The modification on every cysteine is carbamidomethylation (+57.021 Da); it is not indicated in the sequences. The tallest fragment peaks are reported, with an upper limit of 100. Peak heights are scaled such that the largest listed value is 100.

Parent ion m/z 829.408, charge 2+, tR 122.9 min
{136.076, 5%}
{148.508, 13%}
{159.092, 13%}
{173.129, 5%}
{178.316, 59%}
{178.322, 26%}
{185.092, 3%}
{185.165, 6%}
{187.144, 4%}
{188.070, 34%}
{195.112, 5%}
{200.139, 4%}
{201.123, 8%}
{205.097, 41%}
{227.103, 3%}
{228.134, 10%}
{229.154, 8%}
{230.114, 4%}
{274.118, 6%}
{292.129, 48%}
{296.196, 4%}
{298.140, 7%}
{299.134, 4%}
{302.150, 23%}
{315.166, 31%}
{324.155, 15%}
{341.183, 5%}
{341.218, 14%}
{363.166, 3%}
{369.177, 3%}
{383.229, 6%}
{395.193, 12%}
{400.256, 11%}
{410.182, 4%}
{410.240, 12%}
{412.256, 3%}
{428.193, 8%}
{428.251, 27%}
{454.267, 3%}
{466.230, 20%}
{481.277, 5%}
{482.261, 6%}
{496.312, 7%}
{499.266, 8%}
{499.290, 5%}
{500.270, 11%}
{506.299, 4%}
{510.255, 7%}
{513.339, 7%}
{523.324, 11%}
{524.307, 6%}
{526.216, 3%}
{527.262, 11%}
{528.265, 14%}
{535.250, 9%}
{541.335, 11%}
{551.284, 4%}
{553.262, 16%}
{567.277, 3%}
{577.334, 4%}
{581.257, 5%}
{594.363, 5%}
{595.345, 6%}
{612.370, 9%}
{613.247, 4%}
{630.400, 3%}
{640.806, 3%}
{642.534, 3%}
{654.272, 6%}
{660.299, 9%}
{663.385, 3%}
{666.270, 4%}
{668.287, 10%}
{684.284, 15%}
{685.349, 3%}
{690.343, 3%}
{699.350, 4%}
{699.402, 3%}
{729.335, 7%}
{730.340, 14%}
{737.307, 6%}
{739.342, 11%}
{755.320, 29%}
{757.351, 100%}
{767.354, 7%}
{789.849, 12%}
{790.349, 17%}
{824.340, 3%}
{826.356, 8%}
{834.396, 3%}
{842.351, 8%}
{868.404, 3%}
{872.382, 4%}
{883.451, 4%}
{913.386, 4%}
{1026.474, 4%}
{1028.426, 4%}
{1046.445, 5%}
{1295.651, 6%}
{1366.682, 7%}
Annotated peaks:
159.09 → Imm-W
173.13 → a2
201.12 → b2
205.10 → y1
230.11 → int(AAS)
274.12 → y2-H2O
292.13 → y2
298.14 → b3-NH3
315.17 → b3
324.16 → int(PPE)
341.22 → int(LNL)
363.17 → y3
369.18 → int(PEAA)
395.19 → int(PPEA)
400.26 → a4
410.24 → b4-H2O
412.26 → int(NLLA)
428.25 → b4
466.23 → int(PPEAA)
513.34 → a5
523.32 → b5-H2O
524.31 → b5-NH3
541.34 → b5
553.26 → int(PPEAAS)
594.36 → b6-H2O
595.35 → b6-NH3
612.37 → b6
660.30 → y6
699.40 → b7
739.34 → y7-H2O
757.35 → y7
872.38 → y8
883.45 → b9-H2O
1028.43 → y10-H2O
1046.45 → y10
1295.65 → b13
1366.68 → b14
Ranking:
  SLNLLASSDPPEAASW, 99%
PTMs: none
Molecular formula: C73H112N18O26
Backbone bonds with an ion: 12 of 15
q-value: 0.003
Precursor neutral mass: 1656.801 Da

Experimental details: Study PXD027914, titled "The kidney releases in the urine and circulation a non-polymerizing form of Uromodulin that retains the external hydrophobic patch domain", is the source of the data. This sample is of Homo sapiens origin. Recorded for this sample: method: Orbitrap Fusion Lumos, chymotrypsin digest, EThcD. The peptides come from proteins digested with chymotrypsin. Fragmentation method: HCD.